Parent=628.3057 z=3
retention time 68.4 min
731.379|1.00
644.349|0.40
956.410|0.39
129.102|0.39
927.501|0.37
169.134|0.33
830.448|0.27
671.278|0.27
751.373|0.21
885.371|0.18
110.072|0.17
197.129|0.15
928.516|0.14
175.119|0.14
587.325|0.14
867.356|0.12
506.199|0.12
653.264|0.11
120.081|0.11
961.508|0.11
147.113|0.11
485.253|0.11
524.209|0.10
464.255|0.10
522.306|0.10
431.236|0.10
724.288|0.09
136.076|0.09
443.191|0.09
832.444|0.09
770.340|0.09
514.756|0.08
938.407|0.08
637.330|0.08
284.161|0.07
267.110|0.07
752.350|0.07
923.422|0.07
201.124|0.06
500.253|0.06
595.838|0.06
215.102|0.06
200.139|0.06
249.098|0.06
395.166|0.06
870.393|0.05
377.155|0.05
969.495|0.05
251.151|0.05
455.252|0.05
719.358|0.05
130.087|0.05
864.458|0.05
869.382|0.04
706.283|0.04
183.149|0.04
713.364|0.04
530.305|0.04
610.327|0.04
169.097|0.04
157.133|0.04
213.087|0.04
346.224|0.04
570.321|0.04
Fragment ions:
* 175.119 = y1 +R
* 431.236 = y4 +NAA
* 530.305 = y5 +V
* 587.325 = y6 +G
* 644.349 = y7 +G
* 731.379 = y8 +S
* 830.448 = y9 +V
* 927.501 = y10 +P
* 464.255 = y10 2+
* 267.110 = b2 +Q(deam)H
* 395.166 = b4 +GA
* 524.209 = b5 +E
* 671.278 = b6 +F
* 770.340 = b7 +V
* 885.371 = b8 +D
* 443.191 = b8 2+
* 956.410 = b9 +A
* 713.364 = y8-H2O
* 455.252 = y10-H2O 2+
* 249.098 = b2-H2O
* 377.155 = b4-H2O
* 506.199 = b5-H2O
* 653.264 = b6-H2O
* 867.356 = b8-H2O
* 938.407 = b9-H2O
* 169.097 = int AP
* 169.134 = int PV-CO
* 197.129 = int PV
* 215.102 = int VD
* 284.161 = int PVS
* 110.072 = immonium H
* 120.081 = immonium F
Assignment: Q(deam)HGAEFVDAPVSGGVNAAR (99%)
Modified residues: deamidation on Q1; Calculated monoisotopic mass: 1881.8969 Da; Mass error: -0.9 ppm; Intensity explained: 67%; Bond coverage: 14 of 18; From protein: 3-hydroxyisobutyrate dehydrogenase (DPMN_176093, A0A9D4EAB0); Protein positions: 144-162; Precursor neutral mass: 1881.895 Da

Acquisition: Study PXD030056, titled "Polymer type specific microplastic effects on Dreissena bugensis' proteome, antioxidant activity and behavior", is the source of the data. The material is from Dreissena rostriformis bugensis. Quagga mussels (Dreissena bugensis) were exposed for nine days to microplastic particles of polyamide, polyethylene terephthalate, polystyrene or polylactic acid, or to ground mussel shell as a natural particle control. Behaviour, antioxidant enzyme activity and the digestive gland proteome were compared between exposure groups. The proteins underwent trypsin digestion. The measurements were made on Q Exactive HF-X.